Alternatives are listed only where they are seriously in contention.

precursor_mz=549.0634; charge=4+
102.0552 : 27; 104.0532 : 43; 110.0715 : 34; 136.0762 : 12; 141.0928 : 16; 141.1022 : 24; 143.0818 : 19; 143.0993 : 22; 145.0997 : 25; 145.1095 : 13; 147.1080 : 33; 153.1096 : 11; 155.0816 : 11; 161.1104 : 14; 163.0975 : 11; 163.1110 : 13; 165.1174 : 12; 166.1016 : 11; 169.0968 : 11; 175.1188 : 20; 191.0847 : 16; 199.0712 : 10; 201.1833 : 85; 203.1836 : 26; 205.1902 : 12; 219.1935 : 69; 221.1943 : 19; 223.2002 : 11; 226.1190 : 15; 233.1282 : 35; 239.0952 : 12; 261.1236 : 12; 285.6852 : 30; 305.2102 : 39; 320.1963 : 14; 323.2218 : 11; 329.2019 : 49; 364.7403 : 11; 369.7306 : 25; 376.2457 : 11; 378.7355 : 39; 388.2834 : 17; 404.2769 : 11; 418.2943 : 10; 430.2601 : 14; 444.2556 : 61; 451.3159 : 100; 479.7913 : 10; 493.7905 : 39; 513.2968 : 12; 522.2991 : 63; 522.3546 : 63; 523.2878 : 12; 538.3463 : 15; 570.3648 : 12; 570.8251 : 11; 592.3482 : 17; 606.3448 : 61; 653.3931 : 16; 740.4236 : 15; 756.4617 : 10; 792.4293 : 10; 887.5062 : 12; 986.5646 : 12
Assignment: (+304.21)-KHSVMVGPALESMAK(+304.21)
Estimated confidence: 0.55
Other possibilities: K(+304.21)HSVMVGPALESMAK(+304.21) (0.45)
Observed mass: 2192.224 Da
Peak labels under the best match: y1 at 451.3159, y2 at 522.3546, y3 at 653.3931, y4 at 740.4236, b2 at 570.3648, b2^2 at 285.6852, b3^2 at 329.2019, b4 at 756.4617, b4^2 at 378.7355, b5 at 887.5062, b5^2 at 444.2556, b6 at 986.5646, b6^2 at 493.7905, b7^2 at 522.2991, b8^2 at 570.8251, b9^2 at 606.3448, b3-18^2 at 320.1963, b4-18^2 at 369.7306, b7-18^2 at 513.2968, int PA-28 at 141.1022, int GP at 155.0816, int PA at 169.0968, int GPA at 226.1190, Imm-E at 102.0552, Imm-M at 104.0532, Imm-H at 110.0715, intact tag at 305.2102

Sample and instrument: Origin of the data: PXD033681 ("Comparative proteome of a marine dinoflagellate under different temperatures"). This one is from Prorocentrum donghaiense. Sample details: material: cells; medium: K medium in filtered seawater (30 psu); itraq mix: 19, 22, 25 and 28 °C, two biological replicates each. The proteins underwent trypsin digestion. The fragmentation method was HCD, and the measurements were made on Q Exactive.